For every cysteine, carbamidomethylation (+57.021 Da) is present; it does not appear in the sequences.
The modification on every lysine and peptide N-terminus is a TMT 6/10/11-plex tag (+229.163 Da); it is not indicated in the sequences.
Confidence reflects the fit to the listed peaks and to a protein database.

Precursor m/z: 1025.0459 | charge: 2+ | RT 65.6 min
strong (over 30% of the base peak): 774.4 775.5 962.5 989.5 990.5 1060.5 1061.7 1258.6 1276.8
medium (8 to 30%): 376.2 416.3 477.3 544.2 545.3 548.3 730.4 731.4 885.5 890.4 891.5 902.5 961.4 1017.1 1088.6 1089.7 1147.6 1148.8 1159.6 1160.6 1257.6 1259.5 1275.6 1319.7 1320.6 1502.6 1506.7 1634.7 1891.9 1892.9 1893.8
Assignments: 376.2 -> y1+; 416.3 -> b2+; 477.3 -> y2+; 544.2 -> b3+; 545.3 -> b3+ isotope; 548.3 -> y3+; 730.4 -> b4+; 774.4 -> y5+; 885.5 -> y6-NH3+; 890.4 -> b5+; 902.5 -> y6+; 961.4 -> b6+; 989.5 -> y7+; 1060.5 -> b7+; 1088.6 -> y8+; 1147.6 -> b8+; 1159.6 -> y9+; 1257.6 -> b9-H2O+; 1258.6 -> b9-NH3+; 1259.5 -> b9-NH3+ isotope; 1275.6 -> b9+; 1319.7 -> y10+
Rank 1: SVQWCAVSQPEATK, probability 0.99
Calculated mass: 2048.0767 Da; Intensity explained: 52%; Bond coverage: 11 of 13; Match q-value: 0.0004; Source protein: Lactotransferrin (LTF, P02788); Order taken from the database: S1-V2, P10-E11

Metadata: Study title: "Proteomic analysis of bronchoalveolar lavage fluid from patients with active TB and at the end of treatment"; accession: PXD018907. Material from Homo sapiens was analysed. Conditions of this sample: material: bronchoalveolar lavage fluid supernatant; mixed groups: active TB pretreatment and end of treatment in one TMT set; extract: albumin and IgG depleted, C18 StageTip fractionated peptides; fraction: fraction 5. Proteins were proteolysed with trypsin. MS instrument: Orbitrap Fusion Lumos | fragmentation: CID. MS2 resolution: low (0.5 m/z tolerance).